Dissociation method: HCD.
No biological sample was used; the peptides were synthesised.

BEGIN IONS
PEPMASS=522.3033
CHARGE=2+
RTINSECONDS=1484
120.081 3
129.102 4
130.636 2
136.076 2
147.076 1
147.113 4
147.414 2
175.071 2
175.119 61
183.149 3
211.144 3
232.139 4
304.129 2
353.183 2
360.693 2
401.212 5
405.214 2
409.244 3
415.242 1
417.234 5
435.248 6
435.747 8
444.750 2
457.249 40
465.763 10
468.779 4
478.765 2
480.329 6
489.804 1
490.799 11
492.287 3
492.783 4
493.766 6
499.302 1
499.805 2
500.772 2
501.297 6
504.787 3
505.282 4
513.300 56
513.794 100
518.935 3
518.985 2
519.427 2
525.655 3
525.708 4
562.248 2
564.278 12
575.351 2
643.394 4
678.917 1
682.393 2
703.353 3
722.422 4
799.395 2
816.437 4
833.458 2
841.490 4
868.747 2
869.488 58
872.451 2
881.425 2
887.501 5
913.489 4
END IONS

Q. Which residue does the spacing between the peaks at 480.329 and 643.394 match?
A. Subtraction gives 163.065, which matches the residue mass of tyrosine (Y) (163.063).

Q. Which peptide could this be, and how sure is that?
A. LPLRYPER
Reliability: confident
Other contenders: none found

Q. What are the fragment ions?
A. 136.076 immonium Y, 175.119 y1, 183.149 a2, 211.144 b2, 360.693 y5^2+, 401.212 y3, 417.234 y6^2+, 435.248 b7^2+, 457.249 y7-NH3^2+, 465.763 y7^2+, 480.329 b4, 513.300 prec-H2O^2+, 513.794 prec-NH3^2+, 564.278 y4, 643.394 b5, 703.353 y5-NH3, 816.437 y6-NH3, 833.458 y6, 841.490 a7, 869.488 b7, 913.489 y7-NH3

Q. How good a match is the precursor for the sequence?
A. A theoretical m/z of 522.3035 puts the error at -0.3 ppm.

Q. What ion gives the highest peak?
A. Ion: prec-NH3^2+. m/z: 513.794. Corresponds to the whole peptide after loss of ammonia.